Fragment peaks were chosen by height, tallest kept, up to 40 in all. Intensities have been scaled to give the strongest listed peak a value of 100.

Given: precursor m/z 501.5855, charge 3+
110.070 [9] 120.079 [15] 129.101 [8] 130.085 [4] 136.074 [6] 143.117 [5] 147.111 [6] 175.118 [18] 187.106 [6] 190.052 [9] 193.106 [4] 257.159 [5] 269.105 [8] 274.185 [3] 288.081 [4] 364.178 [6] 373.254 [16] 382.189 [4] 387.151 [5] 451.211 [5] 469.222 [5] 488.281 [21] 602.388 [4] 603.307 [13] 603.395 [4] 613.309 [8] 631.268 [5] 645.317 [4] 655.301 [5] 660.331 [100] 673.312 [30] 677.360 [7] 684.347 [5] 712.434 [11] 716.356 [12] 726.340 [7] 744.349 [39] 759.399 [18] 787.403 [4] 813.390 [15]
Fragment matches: 175.118: y1 +R | 274.185: y2 +V | 373.254: y3 +V | 488.281: y4 +D | 603.307: y5 +D | 660.331: y6 +G | 759.399: y7 +V | 269.105: b2 +HM | 382.189: b3 +L | 469.222: b4 +S | 673.312: b6 +FG | 744.349: b7 +A | 257.159: y2-NH3 | 364.178: b3-H2O | 451.211: b4-H2O | 655.301: b6-H2O | 726.340: b7-H2O | 645.317: a6 | 716.356: a7 | 288.081: internal GDD | 387.151: internal VGDD | 110.070: imm H | 120.079: imm F
Peptide: HMLSFGAVGDDVVR (near certain, 99%)
Modified residues: none
Calculated mass: 1501.7347 Da
Taxon: Toxoplasma gondii

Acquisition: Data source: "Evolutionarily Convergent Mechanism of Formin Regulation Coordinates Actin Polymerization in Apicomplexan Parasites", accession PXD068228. The specimen is from Toxoplasma gondii ME49. Sample conditions: strain: ME49; extract: in-gel tryptic digest. The proteins were cleaved with trypsin. Source instrument: Orbitrap Eclipse.